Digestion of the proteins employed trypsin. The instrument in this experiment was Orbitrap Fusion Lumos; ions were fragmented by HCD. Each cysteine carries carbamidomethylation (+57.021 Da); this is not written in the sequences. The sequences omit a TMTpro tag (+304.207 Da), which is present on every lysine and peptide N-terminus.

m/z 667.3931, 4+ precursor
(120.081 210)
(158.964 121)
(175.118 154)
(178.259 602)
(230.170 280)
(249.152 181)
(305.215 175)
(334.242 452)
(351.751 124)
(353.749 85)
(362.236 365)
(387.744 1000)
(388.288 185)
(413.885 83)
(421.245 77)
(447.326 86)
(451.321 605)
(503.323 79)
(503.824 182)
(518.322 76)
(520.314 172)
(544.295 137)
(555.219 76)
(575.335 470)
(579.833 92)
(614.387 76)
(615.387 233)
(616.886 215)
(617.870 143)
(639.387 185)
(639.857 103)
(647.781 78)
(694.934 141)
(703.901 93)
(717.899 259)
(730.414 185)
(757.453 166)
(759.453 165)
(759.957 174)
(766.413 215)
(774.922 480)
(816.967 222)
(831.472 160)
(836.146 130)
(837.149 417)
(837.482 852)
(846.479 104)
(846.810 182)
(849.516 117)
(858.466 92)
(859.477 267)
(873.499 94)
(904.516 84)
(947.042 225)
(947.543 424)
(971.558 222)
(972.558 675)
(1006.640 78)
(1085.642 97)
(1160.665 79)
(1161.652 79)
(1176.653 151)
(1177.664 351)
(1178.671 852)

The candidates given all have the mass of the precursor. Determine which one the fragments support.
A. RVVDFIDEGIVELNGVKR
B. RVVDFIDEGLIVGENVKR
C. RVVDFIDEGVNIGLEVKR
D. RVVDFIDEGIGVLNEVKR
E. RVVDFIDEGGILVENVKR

Option C.

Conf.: 99%
Identified fragments:
  175.118 y1
  353.749 y3(2+)
  503.323 y6(2+)
  616.886 y8(2+)
  694.934 y10(2+)
  759.453 y11(2+)
  816.967 y12(2+)
  947.042 y14(2+)
  387.744 b4(2+)
  575.335 b7(2+)
  639.857 b8(2+)
  717.899 b10(2+)
  774.922 b11(2+)
  831.472 b12(2+)
  757.453 b4-NH3
  904.516 b5-NH3
  766.413 b11-NH3(2+)
  120.081 immonium F
  305.215 intact tag
  759.957 y11(2+) iso1
  947.543 y14(2+) iso1